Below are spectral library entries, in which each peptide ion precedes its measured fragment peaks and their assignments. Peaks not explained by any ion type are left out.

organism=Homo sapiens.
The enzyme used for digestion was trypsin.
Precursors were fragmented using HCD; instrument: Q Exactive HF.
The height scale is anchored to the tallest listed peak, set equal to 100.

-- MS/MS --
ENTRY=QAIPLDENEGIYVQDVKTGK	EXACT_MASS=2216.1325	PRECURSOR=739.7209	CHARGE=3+
m/z	Int.	assignment
101.071	31.08	a1
102.055	28.59	imm. E
129.102	98.10	y1-H2O
130.086	11.75	y1-NH3
136.076	100.00	imm. Y
143.118	26.17	internal-GI-CO
147.113	35.06	y1
171.112	12.48	internal-GI
172.108	46.00	a2
182.092	37.30	b2-H2O
183.077	19.21	b2-NH3
183.149	46.07	internal-IP-CO
187.071	46.68	internal-EG
200.103	98.97	b2
204.134	18.79	y2
211.144	27.37	internal-IP
226.082	10.74	internal-EN-H2O
228.134	25.07	internal-VQ
228.170	12.49	internal-VK
244.092	16.38	internal-EN
277.155	11.70	internal-IY
295.176	26.32	b3-H2O
296.160	31.57	b3-NH3
305.181	33.23	y3
313.186	92.04	b3
326.170	21.35	internal-PLD
433.277	30.98	y4
437.752	13.48	y8²⁺
455.212	16.24	internal-PLDE
532.344	26.20	y5
635.659	12.51	y17³⁺
647.370	31.49	y6
698.296	16.52	internal-PLDENE
758.410	33.81	y7-NH3
775.428	37.65	y7
874.501	47.09	y8
952.983	67.72	y17²⁺
1037.566	62.89	y9
1049.487	17.24	b10-H2O
1150.632	11.14	y10
1207.652	15.67	y11
1450.761	9.61	y13
1451.758	10.72	y13 iso1
Est. probability: 99%

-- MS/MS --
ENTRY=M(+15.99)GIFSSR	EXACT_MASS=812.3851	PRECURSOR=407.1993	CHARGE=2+
m/z	Int.	assignment
112.087	9.87	imm. R-NH3
120.081	53.04	imm. F
141.066	5.71	b2-CH4SO
158.092	7.29	y1-NH3
175.119	54.20	y1
177.069	9.83	a2
205.064	16.85	b2
245.124	8.33	y2-NH3
248.630	3.04	y4²⁺
254.150	15.91	b3-CH4SO
262.151	6.62	y2
290.151	5.44	a3
318.147	21.54	b3
332.156	3.52	y3-NH3
349.183	34.43	y3
375.200	36.49	parent-CH4SO²⁺
398.687	13.58	parent-NH3²⁺
478.243	5.63	y4-H2O
479.223	3.67	y4-NH3
496.251	100.00	y4
609.336	14.71	y5
666.357	25.01	y6
Est. probability: 99%